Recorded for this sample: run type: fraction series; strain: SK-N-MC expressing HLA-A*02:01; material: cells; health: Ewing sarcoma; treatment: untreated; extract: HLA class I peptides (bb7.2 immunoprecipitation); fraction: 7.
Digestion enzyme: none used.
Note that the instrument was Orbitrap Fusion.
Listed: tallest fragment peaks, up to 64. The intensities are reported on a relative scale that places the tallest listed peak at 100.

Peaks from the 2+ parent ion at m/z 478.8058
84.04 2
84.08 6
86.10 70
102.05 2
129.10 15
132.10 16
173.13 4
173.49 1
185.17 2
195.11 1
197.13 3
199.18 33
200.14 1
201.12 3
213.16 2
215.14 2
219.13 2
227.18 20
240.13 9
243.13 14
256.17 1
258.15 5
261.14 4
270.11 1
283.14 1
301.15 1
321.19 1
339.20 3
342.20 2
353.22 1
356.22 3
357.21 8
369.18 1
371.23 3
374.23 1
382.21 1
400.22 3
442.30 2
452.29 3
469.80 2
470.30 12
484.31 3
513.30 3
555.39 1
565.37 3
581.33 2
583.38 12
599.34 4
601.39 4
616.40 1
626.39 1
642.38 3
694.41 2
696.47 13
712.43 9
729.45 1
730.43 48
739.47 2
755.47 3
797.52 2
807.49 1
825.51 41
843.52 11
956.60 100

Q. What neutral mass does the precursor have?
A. Result 955.597 Da; calc: (m/z − 1.00728) × 2.

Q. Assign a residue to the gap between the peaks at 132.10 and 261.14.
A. The peaks are 129.04 apart, matching glutamate (E) with residue mass 129.04.

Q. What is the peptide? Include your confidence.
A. LLEKVIEL, 0.98

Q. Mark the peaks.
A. 84.04 imm. E-H2O | 84.08 imm. K-NH3 | 86.10 imm. L/I | 102.05 imm. E | 132.10 y1 | 185.17 internal VI-CO | 199.18 a2 | 213.16 internal VI | 227.18 b2 | 240.13 internal EK-H2O | 243.13 y2-H2O | 258.15 internal EK | 261.14 y2 | 339.20 internal EKV-H2O | 353.22 internal LEK-H2O | 356.22 b3 | 357.21 internal EKV | 371.23 internal LEK | 374.23 y3 | 469.80 precursor-H2O++ | 470.30 internal LEKV | 484.31 b4 | 555.39 a5 | 565.37 b5-H2O | 583.38 b5 | 601.39 y5 | 696.47 b6 | 712.43 y6-H2O | 730.43 y6 | 797.52 a7 | 807.49 b7-H2O | 825.51 b7 | 843.52 y7 | 956.60 precursor
Further peaks fit a co-eluting peptide: LLDGKVLSL/2 at m/z 479.30, with 219.13 y2 | 342.20 b3 | 616.40 y6 | 626.39 b6 | 739.47 b7